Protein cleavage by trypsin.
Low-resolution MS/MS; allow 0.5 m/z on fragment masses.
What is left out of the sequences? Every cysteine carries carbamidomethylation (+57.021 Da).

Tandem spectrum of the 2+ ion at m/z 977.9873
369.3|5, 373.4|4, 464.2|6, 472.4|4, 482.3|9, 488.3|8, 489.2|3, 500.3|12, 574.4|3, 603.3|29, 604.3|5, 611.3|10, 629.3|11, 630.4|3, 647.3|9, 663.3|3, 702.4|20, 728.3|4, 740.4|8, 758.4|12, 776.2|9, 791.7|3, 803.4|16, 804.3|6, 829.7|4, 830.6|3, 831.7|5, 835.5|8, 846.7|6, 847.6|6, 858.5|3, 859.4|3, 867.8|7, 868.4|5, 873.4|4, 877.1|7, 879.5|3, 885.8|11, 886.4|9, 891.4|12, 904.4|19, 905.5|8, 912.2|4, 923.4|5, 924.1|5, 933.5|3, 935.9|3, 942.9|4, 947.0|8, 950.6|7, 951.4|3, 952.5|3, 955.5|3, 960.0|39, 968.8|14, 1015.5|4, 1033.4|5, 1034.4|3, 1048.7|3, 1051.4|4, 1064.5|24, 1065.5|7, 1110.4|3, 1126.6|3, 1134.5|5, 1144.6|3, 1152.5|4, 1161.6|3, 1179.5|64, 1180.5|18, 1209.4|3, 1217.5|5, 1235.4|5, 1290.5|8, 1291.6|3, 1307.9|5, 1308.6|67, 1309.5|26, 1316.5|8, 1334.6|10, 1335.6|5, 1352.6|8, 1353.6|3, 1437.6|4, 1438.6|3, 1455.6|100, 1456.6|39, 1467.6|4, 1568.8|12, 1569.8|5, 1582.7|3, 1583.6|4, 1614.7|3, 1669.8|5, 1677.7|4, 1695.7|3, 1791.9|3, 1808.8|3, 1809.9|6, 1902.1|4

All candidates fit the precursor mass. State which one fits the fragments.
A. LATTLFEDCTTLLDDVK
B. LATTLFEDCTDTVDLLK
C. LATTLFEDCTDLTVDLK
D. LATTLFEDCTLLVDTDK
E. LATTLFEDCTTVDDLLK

Choice E (LATTLFEDCTTVDDLLK).

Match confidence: 99%
Fragment ions: [(373.4, "y3"), (488.3, "y4"), (603.3, "y5"), (702.4, "y6"), (803.4, "y7"), (904.4, "y8"), (1064.5, "y9"), (1179.5, "y10"), (1308.6, "y11"), (1455.6, "y12"), (728.3, "y12^2+"), (1568.8, "y13"), (1669.8, "y14"), (835.5, "y14^2+"), (885.8, "y15^2+"), (500.3, "b5"), (647.3, "b6"), (891.4, "b8"), (1051.4, "b9"), (1152.5, "b10"), (1352.6, "b12"), (1467.6, "b13"), (1582.7, "b14"), (1695.7, "b15"), (1808.8, "b16"), (886.4, "y8-H2O"), (1161.6, "y10-H2O"), (1290.5, "y11-H2O"), (1437.6, "y12-H2O"), (369.3, "b4-H2O"), (482.3, "b5-H2O"), (629.3, "b6-H2O"), (758.4, "b7-H2O"), (873.4, "b8-H2O"), (1033.4, "b9-H2O"), (1134.5, "b10-H2O"), (1235.4, "b11-H2O"), (1334.6, "b12-H2O"), (1677.7, "b15-H2O"), (472.4, "a5"), (968.8, "precursor-H2O^2+"), (489.2, "y4 M+1"), (604.3, "y5 M+1"), (630.4, "b6-H2O M+1"), (804.3, "y7 M+1"), (905.5, "y8 M+1"), (1034.4, "b9-H2O M+1"), (1065.5, "y9 M+1"), (1180.5, "y10 M+1"), (1309.5, "y11 M+1"), (1335.6, "b12-H2O M+1"), (1353.6, "b12 M+1"), (1456.6, "y12 M+1"), (1569.8, "y13 M+1")]